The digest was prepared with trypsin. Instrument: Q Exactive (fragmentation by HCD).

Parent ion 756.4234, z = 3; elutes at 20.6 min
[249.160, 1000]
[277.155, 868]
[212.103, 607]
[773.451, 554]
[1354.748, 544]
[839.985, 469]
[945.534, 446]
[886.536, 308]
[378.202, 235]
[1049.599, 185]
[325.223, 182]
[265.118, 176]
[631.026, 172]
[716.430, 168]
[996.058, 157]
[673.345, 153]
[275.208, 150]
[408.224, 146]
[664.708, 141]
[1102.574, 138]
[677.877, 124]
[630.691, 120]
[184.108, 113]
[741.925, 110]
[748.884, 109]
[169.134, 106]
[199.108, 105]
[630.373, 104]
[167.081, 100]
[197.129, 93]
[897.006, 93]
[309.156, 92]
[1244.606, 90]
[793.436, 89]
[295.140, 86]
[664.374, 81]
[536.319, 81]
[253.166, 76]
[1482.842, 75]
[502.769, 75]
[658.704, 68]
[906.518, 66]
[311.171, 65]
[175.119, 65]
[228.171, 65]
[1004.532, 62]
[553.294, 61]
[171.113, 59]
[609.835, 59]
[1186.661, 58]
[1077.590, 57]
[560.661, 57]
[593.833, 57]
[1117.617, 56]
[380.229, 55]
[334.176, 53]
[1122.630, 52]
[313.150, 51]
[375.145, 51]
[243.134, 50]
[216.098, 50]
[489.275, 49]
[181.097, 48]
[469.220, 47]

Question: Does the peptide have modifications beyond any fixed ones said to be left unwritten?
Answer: None.

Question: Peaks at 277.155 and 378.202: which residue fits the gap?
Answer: Difference 101.047, in line with threonine (T) (residue mass 101.048).

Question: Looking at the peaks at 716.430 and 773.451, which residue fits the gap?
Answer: A residue mass of 57.021, that of glycine (G), matches the observed gap of 57.021.

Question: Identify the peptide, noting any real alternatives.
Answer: IYTPNPVKPAHYIGPTGSVKK (confidence 0.99)

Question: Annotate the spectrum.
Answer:
a2+	249.160
b2+	277.155
int PN	212.103
y8+	773.451
y13+	1354.748
y16++	839.985
y18++	945.534
y9+	886.536
b3+	378.202
y10+	1049.599
int PVK	325.223
int YT	265.118
y18+++ 13C	631.026
y7+	716.430
y19++	996.058
y2+	275.208
int PNPV	408.224
y19+++ 13C	664.708
y13++	677.877
y18+++	630.691
int PN-CO	184.108
y14++	741.925
int PV-CO	169.134
int TP	199.108
int PVKPAH	630.373
int PV	197.129
y17++	897.006
int PNP	309.156
int TPN-H2O	295.140
y19+++	664.374
int PNPVK	536.319
y14+	1482.842
int NPV	311.171
int VK	228.171
int IG	171.113
b11++	609.835
y11+	1186.661
y20++	1077.590
y11++	593.833
int YIG	334.176
int TPN	313.150
int TP-H2O	181.097
int PAHY	469.220